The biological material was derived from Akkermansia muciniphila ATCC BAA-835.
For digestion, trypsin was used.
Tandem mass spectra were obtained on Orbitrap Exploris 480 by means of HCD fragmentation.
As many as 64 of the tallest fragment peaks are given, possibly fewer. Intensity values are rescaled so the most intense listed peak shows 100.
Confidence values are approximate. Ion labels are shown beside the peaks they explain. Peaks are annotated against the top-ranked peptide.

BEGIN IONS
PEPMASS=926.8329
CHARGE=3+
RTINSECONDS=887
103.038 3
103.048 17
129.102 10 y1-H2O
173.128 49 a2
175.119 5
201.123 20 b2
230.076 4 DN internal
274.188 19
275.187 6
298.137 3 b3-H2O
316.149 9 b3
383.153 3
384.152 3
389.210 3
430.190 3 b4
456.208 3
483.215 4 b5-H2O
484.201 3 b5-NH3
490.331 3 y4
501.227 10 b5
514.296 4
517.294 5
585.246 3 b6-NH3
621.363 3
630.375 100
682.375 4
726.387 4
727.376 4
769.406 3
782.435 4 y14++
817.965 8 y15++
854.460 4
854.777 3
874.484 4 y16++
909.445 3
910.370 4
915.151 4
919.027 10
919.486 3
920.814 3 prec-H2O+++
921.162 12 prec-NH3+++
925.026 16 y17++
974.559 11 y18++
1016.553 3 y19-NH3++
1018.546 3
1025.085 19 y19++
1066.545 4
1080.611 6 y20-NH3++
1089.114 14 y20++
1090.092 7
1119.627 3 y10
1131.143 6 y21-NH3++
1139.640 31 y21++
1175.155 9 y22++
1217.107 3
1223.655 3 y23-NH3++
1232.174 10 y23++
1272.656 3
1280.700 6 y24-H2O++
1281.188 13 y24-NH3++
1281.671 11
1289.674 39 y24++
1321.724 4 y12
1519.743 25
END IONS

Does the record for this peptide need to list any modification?
Negative.

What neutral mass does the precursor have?
2777.477 Da = 3 × (m/z − 1.00728).

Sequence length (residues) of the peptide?
It contains 26 residues.

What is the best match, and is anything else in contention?
TVDNATQTVTIANKTTGEQTTLSKKK [99%]

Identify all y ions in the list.
y4, y10, y12, y14, y15, y16, y17, y18, y19, y20, y21, y22, y23 and y24.

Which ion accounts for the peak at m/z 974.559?
Peak m/z 974.559 -> y18++: the last 18 residues (VTIANKTTGEQTTLSKKK), charge 2+.

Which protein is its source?
Uncharacterized protein (Amuc_1099, B2UR40), residues 312 to 337.

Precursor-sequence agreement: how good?
A theoretical m/z of 926.8330 puts the error at -0.1 ppm.